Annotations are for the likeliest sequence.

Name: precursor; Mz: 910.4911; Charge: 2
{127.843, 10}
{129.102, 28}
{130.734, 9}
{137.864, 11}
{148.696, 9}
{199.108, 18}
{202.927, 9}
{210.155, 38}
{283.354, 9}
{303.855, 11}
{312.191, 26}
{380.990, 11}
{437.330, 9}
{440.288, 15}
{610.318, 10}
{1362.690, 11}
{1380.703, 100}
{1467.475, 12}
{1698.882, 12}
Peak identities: 610.318 y6, 1380.703 y14, 199.108 b2, 312.191 b3, 440.288 b4, 129.102 y1-H2O, 1362.690 y14-H2O
Best hit: TPLKPTDVLSSAFGGTTK - 0.60
Precursor neutral mass: 1818.968 Da

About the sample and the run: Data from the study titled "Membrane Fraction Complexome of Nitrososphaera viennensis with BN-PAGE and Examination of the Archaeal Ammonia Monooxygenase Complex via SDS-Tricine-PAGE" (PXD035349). This sample is of Nitrososphaera viennensis EN76 origin. The protein sample was treated with trypsin for digestion. Spectra were acquired on Q Exactive HF. Note that fragments of known charge are reported as if singly charged.